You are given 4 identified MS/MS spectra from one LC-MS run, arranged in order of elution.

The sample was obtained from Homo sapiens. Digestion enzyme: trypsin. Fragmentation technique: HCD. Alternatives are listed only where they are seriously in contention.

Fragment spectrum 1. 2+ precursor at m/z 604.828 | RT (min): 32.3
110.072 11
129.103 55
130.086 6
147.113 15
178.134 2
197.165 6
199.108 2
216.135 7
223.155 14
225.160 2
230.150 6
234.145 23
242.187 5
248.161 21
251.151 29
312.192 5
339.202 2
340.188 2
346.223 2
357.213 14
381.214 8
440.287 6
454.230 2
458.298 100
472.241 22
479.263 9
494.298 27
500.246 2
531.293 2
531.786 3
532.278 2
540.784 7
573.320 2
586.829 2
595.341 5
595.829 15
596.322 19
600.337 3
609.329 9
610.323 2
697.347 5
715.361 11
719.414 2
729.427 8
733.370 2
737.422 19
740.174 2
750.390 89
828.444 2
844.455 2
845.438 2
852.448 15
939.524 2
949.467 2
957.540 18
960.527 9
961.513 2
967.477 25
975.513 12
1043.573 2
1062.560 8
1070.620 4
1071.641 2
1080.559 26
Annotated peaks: 129.103 [y(1)-H2O], 494.298 [y(4)], 1080.559 [y(9)], 967.477 [y(8)], 234.145 [y(2)], 472.241 [b(4)], 737.422 [y(6)], 596.322 [p-NH3²⁺], 595.829 [p-H2O²⁺], 852.448 [y(7)], 147.113 [y(1)], 357.213 [b(3)], 975.513 [b(8)], 715.361 [b(6)], 609.329 [y(5)], 381.214 [y(3)], 540.784 [y(9)²⁺], 216.135 [y(2)-H2O], 130.086 [y(1)-NH3], 242.187 [b(2)], 697.347 [b(6)-H2O], 600.337 [b(5)], 828.444 [b(7)], 339.202 [b(3)-H2O], 454.230 [b(4)-H2O], 225.160 [b(2)-NH3], 719.414 [y(6)-H2O], 340.188 [b(3)-NH3], 949.467 [y(8)-H2O]
Hits:
1) KLDDKDLFSK - probable, 90%
Matched intensity: 48% | Cleavages seen: 9 of 9 | Species: Homo sapiens
Likely interfering peptide: HLLDRDPLTK, charge 2, m/z 604.34; its peaks: 248.161 [y(2)], 251.151 [b(2)], 458.298 [y(4)], 479.263 [b(4)], 729.427 [y(6)], 750.390 [b(6)], 844.455 [y(7)], 957.540 [y(8)], 960.527 [b(8)], 1070.620 [y(9)]

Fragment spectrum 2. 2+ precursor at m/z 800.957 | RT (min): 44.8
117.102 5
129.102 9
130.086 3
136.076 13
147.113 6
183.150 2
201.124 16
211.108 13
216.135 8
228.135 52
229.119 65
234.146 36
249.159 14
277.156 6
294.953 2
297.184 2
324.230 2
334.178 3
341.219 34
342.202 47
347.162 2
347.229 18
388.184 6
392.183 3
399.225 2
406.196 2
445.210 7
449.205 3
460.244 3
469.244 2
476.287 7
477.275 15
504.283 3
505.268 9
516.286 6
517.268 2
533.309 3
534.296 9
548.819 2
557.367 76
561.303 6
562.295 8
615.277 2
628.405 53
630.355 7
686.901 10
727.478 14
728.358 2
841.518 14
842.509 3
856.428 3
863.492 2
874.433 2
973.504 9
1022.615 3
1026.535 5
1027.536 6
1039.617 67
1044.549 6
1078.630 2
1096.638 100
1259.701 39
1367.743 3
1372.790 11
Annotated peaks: 1096.638 [y(11)], 557.367 [y(5)], 1039.617 [y(10)], 229.119 [b(2)], 628.405 [y(6)], 342.202 [b(3)], 1259.701 [y(12)], 234.146 [y(2)], 347.229 [y(3)], 201.124 [a(2)], 477.275 [a(4)], 841.518 [y(8)], 727.478 [y(7)], 249.159 [int LY-CO], 136.076 [imm(Y)], 211.108 [b(2)-H2O], 1372.790 [y(13)], 686.901 [y(13)²⁺], 534.296 [a(5)], 505.268 [b(4)], 973.504 [b(9)], 129.102 [y(1)-H2O], 216.135 [y(2)-H2O], 562.295 [b(5)], 630.355 [y(12)²⁺], 147.113 [y(1)], 1044.549 [b(10)], 1027.536 [b(10)-H2O iso1], 277.156 [int LY], 1026.535 [b(10)-H2O], 334.178 [int LYG], 130.086 [y(1)-NH3], 856.428 [b(8)-H2O], 1078.630 [y(11)-H2O], 324.230 [int PII], 548.819 [y(11)²⁺], 874.433 [b(8)], 406.196 [int Q(deam)LY]
Hits:
1) VQ(deam)LYGPTNVAPIISK - secure, 98%
Matched intensity: 81% | Cleavages seen: 11 of 14 | Species: Homo sapiens

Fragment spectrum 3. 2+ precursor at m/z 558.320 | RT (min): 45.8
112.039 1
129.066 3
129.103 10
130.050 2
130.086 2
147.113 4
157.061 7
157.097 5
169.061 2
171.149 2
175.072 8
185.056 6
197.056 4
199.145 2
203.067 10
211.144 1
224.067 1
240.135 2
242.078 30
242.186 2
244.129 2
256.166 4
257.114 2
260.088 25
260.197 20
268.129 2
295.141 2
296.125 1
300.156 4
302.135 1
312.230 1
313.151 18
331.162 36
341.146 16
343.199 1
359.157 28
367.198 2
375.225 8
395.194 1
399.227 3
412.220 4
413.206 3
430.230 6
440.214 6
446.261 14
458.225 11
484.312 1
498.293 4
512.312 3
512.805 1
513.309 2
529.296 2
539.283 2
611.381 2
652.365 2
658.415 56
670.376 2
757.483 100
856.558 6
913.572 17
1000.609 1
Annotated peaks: 757.483 [y(7)], 658.415 [y(6)], 331.162 [a(4)], 242.078 [b(3)-H2O], 359.157 [b(4)], 260.088 [b(3)], 260.197 [y(2)], 913.572 [y(9)], 341.146 [b(4)-H2O], 446.261 [y(4)], 458.225 [b(5)], 129.103 [y(1)-H2O], 203.067 [b(2)], 375.225 [y(3)], 175.072 [a(2)], 430.230 [a(5)], 185.056 [b(2)-H2O], 856.558 [y(8)], 440.214 [b(5)-H2O], 157.097 [int GV], 300.156 [int LAD], 147.113 [y(1)], 256.166 [int GVV], 399.227 [int VLAD], 199.145 [int VV], 242.186 [y(2)-H2O], 539.283 [b(6)-H2O], 244.129 [int SGV], 171.149 [int VV-CO], 130.086 [y(1)-NH3], 670.376 [b(7)], 652.365 [b(7)-H2O], 1000.609 [y(10)], 343.199 [int SGVV], 312.230 [int VVL]
Hits:
1) N(deam)SGVVVLADLK - secure, 99%
Matched intensity: 85% | Cleavages seen: 9 of 10 | Species: Homo sapiens

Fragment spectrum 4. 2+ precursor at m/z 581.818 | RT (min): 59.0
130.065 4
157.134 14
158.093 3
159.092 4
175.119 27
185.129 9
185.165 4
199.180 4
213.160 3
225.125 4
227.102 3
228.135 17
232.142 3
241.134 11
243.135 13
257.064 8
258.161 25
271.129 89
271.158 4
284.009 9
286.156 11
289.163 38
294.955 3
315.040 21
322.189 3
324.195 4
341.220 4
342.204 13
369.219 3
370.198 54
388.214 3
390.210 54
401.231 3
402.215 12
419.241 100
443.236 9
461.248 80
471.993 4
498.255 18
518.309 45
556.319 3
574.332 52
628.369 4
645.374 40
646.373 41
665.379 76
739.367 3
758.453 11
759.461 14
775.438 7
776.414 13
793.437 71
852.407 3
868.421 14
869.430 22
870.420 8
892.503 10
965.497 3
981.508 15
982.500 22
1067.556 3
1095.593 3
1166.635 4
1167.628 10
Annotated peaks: 419.241 [y(3)], 271.129 [b(2)], 665.379 [y(5)], 793.437 [y(6)], 370.198 [b(3)], 518.309 [y(4)], 175.119 [y(1)], 498.255 [b(4)], 228.135 [int VQ], 342.204 [a(3)], 243.135 [a(2)], 776.414 [y(6)-NH3], 402.215 [y(3)-NH3], 892.503 [y(7)], 185.165 [int IV-CO], 341.220 [int IVQ], 158.093 [y(1)-NH3], 213.160 [int IV], 401.231 [y(3)-H2O], 322.189 [y(2)]
Hits:
1) (ac)-DIVQFVPFR - secure, 99%
Matched intensity: 48% | Cleavages seen: 7 of 8